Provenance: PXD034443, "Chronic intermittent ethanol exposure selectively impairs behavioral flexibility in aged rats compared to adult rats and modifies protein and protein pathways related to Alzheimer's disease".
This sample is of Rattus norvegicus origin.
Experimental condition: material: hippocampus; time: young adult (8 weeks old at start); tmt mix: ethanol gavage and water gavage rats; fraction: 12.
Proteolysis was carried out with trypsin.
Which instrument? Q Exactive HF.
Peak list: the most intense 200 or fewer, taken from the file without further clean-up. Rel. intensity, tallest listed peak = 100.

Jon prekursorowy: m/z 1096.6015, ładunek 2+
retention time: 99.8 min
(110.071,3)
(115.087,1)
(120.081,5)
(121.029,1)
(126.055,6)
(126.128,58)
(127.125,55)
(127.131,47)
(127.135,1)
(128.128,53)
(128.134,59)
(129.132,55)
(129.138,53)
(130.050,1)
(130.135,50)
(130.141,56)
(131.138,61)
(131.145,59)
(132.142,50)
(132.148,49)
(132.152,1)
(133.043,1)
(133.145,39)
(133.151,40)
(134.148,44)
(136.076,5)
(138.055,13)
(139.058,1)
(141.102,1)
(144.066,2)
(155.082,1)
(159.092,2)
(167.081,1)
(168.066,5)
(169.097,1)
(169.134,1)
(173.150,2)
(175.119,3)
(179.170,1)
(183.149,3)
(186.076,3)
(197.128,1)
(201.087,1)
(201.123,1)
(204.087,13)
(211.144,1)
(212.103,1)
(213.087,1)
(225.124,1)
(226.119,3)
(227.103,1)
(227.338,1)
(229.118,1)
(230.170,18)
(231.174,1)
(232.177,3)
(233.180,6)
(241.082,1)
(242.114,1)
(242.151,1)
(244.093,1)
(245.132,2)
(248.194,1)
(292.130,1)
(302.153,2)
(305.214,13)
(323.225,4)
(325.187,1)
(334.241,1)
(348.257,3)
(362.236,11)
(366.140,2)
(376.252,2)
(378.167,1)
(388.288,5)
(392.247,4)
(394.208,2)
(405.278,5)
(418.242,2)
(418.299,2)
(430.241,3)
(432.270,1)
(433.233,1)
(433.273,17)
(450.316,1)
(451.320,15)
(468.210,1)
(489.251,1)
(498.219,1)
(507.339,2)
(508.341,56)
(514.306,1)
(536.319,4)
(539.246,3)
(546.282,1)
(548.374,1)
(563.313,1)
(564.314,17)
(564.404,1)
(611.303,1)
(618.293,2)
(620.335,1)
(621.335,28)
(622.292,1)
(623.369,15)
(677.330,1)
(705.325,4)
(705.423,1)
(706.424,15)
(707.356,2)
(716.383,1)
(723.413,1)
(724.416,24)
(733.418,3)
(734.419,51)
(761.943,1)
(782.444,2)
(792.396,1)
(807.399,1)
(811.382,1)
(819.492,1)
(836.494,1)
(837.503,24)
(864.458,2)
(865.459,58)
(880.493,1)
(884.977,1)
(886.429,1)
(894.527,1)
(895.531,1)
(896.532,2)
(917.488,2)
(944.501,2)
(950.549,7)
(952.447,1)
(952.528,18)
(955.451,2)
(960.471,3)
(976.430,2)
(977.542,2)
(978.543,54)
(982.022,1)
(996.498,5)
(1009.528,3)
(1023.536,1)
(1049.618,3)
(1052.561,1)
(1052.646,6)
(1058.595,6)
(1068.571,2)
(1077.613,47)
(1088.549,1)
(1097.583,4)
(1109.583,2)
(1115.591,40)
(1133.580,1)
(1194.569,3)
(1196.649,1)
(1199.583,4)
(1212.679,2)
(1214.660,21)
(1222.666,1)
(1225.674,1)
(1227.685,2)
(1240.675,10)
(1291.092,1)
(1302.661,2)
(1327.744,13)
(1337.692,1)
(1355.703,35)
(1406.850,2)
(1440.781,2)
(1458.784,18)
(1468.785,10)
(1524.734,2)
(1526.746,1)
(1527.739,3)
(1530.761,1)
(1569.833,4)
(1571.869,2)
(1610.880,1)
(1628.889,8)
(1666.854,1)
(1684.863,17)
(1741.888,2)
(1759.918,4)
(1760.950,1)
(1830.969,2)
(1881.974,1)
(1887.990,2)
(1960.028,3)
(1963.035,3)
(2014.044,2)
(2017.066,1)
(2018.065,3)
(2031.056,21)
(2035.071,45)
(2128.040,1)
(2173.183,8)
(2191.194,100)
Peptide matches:
  [TMTpro]-GAMGIMLVYDITN[Deamidated]GK[TMTpro] [99%]
Formula: C85[13C]14H164N18[15N]4O28S2
Share of listed intensity explained: 77%
Peak labels:
126.128 → tag reporter
127.125 → tag reporter
127.131 → tag reporter
127.135 → tag reporter
128.128 → tag reporter
128.134 → tag reporter
129.132 → tag reporter
129.138 → tag reporter
130.135 → tag reporter
130.141 → tag reporter
131.138 → tag reporter
131.145 → tag reporter
132.142 → tag reporter
132.148 → tag reporter
132.152 → tag reporter
133.145 → tag reporter
133.151 → tag reporter
134.148 → tag reporter
136.076 → imm(Y)
201.123 → int. DI-CO
229.118 → int. DI
245.132 → int. IM
302.153 → int. MGI
305.214 → tag ion
334.241 → a(1)
362.236 → b(1)
378.167 → int. VYD
405.278 → a(2)
433.273 → b(2)
451.320 → y(1)
508.341 → y(2)
536.319 → a(3)
564.314 → b(3)
621.335 → b(4)
623.369 → y(3)
706.424 → a(5)
724.416 → y(4)
734.419 → b(5)
819.492 → y(5)-H2O
837.503 → y(5)
865.459 → b(6)
950.549 → a(7)
952.528 → y(6)
978.543 → b(7)
1049.618 → a(8)
1077.613 → b(8)
1115.591 → y(7)
1196.649 → y(8)-H2O
1212.679 → a(9)
1214.660 → y(8)
1222.666 → b(9)-H2O
1240.675 → b(9)
1327.744 → y(9)
1337.692 → b(10)-H2O
1355.703 → b(10)
1440.781 → y(10)-H2O
1458.784 → y(10)
1468.785 → b(11)
1569.833 → b(12)
1571.869 → y(11)
1610.880 → y(12)-H2O
1628.889 → y(12)
1666.854 → b(13)-H2O
1684.863 → b(13)
1741.888 → b(14)
1759.918 → y(13)
1830.969 → y(14)